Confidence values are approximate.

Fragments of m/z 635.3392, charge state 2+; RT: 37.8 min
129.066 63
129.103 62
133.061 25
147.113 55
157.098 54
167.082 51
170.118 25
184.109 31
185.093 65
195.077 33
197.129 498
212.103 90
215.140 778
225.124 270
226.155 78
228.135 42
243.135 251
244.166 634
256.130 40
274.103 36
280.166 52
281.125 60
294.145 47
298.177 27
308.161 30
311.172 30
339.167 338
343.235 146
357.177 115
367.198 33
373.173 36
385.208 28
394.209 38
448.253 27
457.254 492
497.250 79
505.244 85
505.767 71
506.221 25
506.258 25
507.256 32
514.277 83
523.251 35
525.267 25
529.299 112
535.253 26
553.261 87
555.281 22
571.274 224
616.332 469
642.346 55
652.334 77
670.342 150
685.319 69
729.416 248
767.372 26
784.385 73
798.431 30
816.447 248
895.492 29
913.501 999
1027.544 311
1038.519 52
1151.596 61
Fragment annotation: 129.103 is y1-H2O | 147.113 is y1 | 157.098 is int(PS-CO) | 167.082 is int(PS-H2O) | 184.109 is int(NP-CO) | 185.093 is int(PS) | 197.129 is int(VP) | 212.103 is int(NP) | 215.140 is a2 | 225.124 is b2-H2O | 226.155 is y2-H2O | 228.135 is int(IN) | 243.135 is b2 | 244.166 is y2 | 274.103 is int(SAD) | 280.166 is int(PSL-H2O) | 298.177 is int(PSL) | 339.167 is b3-H2O | 343.235 is y3 | 357.177 is b3 | 373.173 is int(SADV) | 385.208 is int(PSLS) | 448.253 is y9-H2O²⁺ | 457.254 is y9²⁺ | 505.767 is y10-NH3²⁺ | 514.277 is y10²⁺ | 523.251 is b5-H2O | 529.299 is y5 | 571.274 is int(PSLSAD) | 616.332 is y6 | 729.416 is y7 | 798.431 is y8-H2O | 816.447 is y8 | 895.492 is y9-H2O | 913.501 is y9 | 1027.544 is y10
Hits: {"EINPSLSADVPK": "99%"}
Modified residues: none
Chemical formula: C55H92N14O20
Precursor mass error: +2.1 ppm
Matched intensity: 84%
From protein: Ethanolamine kinase 2 (ETNK2, Q9NVF9)
Position in protein: 210-221
Taxon: Homo sapiens
Precursor neutral mass: 1268.664 Da

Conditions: The sample was taken from Homo sapiens. Fragmented by HCD.